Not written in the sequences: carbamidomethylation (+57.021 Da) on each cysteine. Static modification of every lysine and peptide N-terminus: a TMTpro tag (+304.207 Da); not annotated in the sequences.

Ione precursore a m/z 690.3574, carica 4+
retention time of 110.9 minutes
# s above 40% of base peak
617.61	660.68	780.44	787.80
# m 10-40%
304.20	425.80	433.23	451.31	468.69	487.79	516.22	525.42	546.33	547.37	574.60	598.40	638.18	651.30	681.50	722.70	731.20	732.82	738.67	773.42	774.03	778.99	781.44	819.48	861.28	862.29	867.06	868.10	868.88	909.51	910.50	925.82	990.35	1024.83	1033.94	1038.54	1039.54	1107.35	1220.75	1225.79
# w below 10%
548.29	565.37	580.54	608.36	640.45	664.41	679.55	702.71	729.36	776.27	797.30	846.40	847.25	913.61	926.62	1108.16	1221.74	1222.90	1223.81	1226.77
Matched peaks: 617.61: b13^3; 660.68: b14^3; 787.80: b11^2; 780.44: y6; 574.60: b12^3; 861.28: b12^2; 819.48: b18^3; 909.51: y7; 925.82: b13^2; 546.33: y4; 781.44: y6 isotope; 304.20: y2; 638.18: b8^2; 910.50: y7 isotope; 731.20: b10^2; 990.35: b14^2; 433.23: y3; 1107.35: b16^2; 1038.54: y8; 547.37: y4 isotope; 776.27: b17^3; 580.54: b7^2
Candidates: {"RQLPFRGDEGIFEESFIEER": "99%"}
Modified residues: only the fixed ones
Chemical formula: C117[13C]7H189N31[15N]2O38
Intensity explained: 57%
Protein: Sorting nexin-12 (SNX12, Q9UMY4)
Taxon: Homo sapiens
Observed mass: 2757.400 Da

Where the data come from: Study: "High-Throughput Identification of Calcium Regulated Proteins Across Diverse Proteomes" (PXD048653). Sample source (organism): Homo sapiens. HEK293T lysate mixed with EGTA, CaCl2, MgCl2 or both, heated 42-62 °C, soluble fraction collected; reduced, alkylated, SP3 cleanup, LysC/trypsin digestion, TMTpro labelling, fractionation; Orbitrap Eclipse LC-MS/MS. The sample: strain: HEK293T; material: cell lysate, soluble fraction after heating; treatment: thermal gradient 42-62 °C (PISA); fraction: 2. Proteins were proteolysed with trypsin. How were the spectra acquired? On Orbitrap Eclipse, using CID. Expect fragment mass errors of up to 0.5 m/z.